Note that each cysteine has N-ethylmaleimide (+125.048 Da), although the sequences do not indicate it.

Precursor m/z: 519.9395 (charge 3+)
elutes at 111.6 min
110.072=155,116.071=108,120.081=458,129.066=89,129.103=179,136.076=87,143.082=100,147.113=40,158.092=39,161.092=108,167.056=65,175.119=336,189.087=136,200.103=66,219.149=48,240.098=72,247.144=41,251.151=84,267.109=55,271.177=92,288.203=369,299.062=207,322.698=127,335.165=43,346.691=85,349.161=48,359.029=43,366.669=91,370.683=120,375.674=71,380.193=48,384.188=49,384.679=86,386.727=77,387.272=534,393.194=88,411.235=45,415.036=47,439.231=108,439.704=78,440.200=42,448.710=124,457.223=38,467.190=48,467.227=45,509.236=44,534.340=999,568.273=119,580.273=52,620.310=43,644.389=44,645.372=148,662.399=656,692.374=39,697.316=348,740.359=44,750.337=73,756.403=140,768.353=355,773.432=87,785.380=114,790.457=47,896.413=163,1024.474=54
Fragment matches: 175.119 -> y1; 288.203 -> y2; 387.272 -> y3; 534.340 -> y4; 662.399 -> y5; 790.457 -> y6; 189.087 -> b2; 439.231 -> b4; 568.273 -> b5; 697.316 -> b6; 349.161 -> b6++; 768.353 -> b7; 384.679 -> b7++; 896.413 -> b8; 448.710 -> b8++; 1024.474 -> b9; 158.092 -> y1-NH3; 271.177 -> y2-NH3; 645.372 -> y5-NH3; 773.432 -> y6-NH3; 620.310 -> y10-NH3++; 750.337 -> b7-H2O; 375.674 -> b7-H2O++; 439.704 -> b8-H2O++; 440.200 -> b8-NH3++; 161.092 -> a2; 411.235 -> a4; 740.359 -> a7; 200.103 -> int. AQ; 219.149 -> int. FV-CO; 247.144 -> int. FV; 251.151 -> int. LH; 267.109 -> int. HE; 380.193 -> int. LHE; 467.190 -> int. HEEA; 509.236 -> int. LHEE; 110.072 -> immonium H; 120.081 -> immonium F
Best candidate: STLHEEAQQFVLR
Confidence in the match: 99%
Elemental formula: C68H108N20O22; Precursor mass error: +1.3 ppm; Bond coverage: 10 of 12; Measured neutral mass: 1556.797 Da; Stretches of unproven order: S1-T2, L3-H4

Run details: Source species: Drosophila melanogaster. The study asks how the E3 ubiquitin ligase Hakai contributes to the m6A mRNA methyltransferase complex in Drosophila S2R+ cells. Proteome analyses compared Hakai-depleted cells with lacZ dsRNA control cells using SILAC forward and reverse label swaps, and label-free proteomes were acquired for control knockdowns. Sample conditions: strain: S2R+; material: cells; genotype: control knockdown (lacZ dsRNA). Cleavage enzyme: trypsin. Instrument used: Q Exactive Plus. Fragmentation used: HCD.